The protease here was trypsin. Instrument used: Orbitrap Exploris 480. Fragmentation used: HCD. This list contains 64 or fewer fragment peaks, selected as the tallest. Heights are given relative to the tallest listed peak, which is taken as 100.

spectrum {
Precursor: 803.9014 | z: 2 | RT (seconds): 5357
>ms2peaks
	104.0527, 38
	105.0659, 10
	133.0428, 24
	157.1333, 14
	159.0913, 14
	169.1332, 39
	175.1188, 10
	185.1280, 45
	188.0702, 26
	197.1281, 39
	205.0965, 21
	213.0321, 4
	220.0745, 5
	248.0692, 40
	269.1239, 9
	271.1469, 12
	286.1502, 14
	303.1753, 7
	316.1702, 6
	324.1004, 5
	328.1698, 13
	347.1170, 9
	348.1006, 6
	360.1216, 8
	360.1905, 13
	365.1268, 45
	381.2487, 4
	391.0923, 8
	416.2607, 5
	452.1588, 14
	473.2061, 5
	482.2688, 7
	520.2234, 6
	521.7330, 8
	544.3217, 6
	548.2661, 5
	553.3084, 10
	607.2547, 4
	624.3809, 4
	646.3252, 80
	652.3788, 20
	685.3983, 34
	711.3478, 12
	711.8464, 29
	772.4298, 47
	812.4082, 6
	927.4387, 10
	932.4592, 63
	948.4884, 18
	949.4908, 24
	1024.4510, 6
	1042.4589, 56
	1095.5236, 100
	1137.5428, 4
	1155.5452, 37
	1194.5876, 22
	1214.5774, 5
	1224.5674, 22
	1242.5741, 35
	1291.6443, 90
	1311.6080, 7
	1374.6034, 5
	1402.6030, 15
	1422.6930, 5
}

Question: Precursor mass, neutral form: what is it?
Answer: The calculation (m/z − 1.00728) × 2 returns 1605.788 Da.

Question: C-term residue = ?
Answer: It is arginine (R).

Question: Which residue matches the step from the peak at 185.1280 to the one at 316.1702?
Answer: A residue mass of 131.0405, that of methionine (M), matches the observed gap of 131.0422.

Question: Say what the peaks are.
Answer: 175.1188: y1 +R, 303.1753: y2 +Q, 416.2607: y3 +L, 685.3983: y6 +PTA, 772.4298: y7 +S, 932.4592: y8 +C(cam), 1095.5236: y9 +Y, 548.2661: y9(2+), 1194.5876: y10 +V, 1291.6443: y11 +P, 646.3252: y11(2+), 1422.6930: y12 +M, 711.8464: y12(2+), 185.1280: b2 +LA, 316.1702: b3 +M, 286.1502: y2-NH3, 157.1333: a2, 169.1332: PV-CO internal, 197.1281: PV internal, 220.0745: C(cam)S-CO internal, 248.0692: C(cam)S internal, 324.1004: YC(cam) internal, 328.1698: MPV internal, 360.1905: PVY internal, 520.2234: PVYC(cam) internal, 607.2547: PVYC(cam)S internal, 104.0527: imm(M), 133.0428: imm(C(cam))

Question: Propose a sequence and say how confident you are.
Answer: LAMPVYC(cam)SPTALQR (90%)

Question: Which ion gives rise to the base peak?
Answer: That peak, m/z 1095.5236, is y9: the last 9 residues (YCSPTALQR), charge 1+.

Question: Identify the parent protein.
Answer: Lactate dehydrogenase (lldD3, Q1MM67, Rhizobium johnstonii), residues 72 to 85 (other genes whose proteins hold it: 14).

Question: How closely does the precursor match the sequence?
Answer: With a calculated m/z of 803.9076, the error comes to -7.8 ppm.